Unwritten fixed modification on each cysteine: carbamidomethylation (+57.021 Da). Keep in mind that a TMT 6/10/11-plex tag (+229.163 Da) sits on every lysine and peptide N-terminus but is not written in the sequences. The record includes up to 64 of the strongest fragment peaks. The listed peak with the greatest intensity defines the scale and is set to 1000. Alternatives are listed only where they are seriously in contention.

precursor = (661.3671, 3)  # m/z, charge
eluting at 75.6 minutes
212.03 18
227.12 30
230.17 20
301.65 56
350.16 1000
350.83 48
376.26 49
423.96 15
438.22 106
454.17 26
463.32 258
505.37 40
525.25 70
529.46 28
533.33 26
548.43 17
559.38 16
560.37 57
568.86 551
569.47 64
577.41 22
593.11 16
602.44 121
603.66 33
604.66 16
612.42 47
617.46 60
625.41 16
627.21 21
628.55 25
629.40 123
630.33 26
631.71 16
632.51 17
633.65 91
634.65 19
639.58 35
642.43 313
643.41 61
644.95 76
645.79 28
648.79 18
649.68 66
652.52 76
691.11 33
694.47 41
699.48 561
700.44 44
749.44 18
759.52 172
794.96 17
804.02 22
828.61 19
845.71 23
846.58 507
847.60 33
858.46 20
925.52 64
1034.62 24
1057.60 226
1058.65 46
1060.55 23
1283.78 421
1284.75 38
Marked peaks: 376.26 [y1] | 505.37 [y2] | 602.44 [y3] | 699.48 [y4] | 350.16 [y4 2+] | 568.86 [y8 2+] | 612.42 [y9 2+] | 759.52 [b5] | 846.58 [b6] | 1057.60 [b8] | 529.46 [b8 2+] | 1283.78 [b10] | 691.11 [b11 2+] | 804.02 [b13 2+] | 633.65 [b10-H2O 2+] | 463.32 [y6 2+ or b7-H2O 2+] | 642.43 [b10 2+ or b4-H2O] | 700.44 [y4 13C] | 847.60 [b6 13C] | 1058.65 [b8 13C] | 1284.75 [b10 13C]
Ranking:
1) TSLEVSPNPEPPEK (confidence 99%)
Mods: only the fixed ones
Elemental formula: C82[13C]8H146N18[15N]2O29
Theoretical neutral mass: 1981.0774 Da
Error: +1.1 ppm
Matched intensity: 74%
Cleavages seen: 7 of 13
Protein match: Bridging integrator 2 (BIN2, Q9UBW5)
Location: 461-474

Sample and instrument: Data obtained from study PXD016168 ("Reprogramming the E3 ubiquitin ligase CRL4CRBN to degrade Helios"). In terms of species, the sample is from Homo sapiens. Sample conditions: run type: fraction series; strain: Jurkat; material: cells; health: T-cell acute lymphoblastic leukemia cell line; time: 4 hours; tmt channels: vehicle (DMSO) x3, ALV1 1 µM, ALV2 1 µM; fraction: 15. enzyme=trypsin. Instrument = Orbitrap Fusion Lumos; fragmentation = CID. Fragment m/z values are accurate only to about 0.5.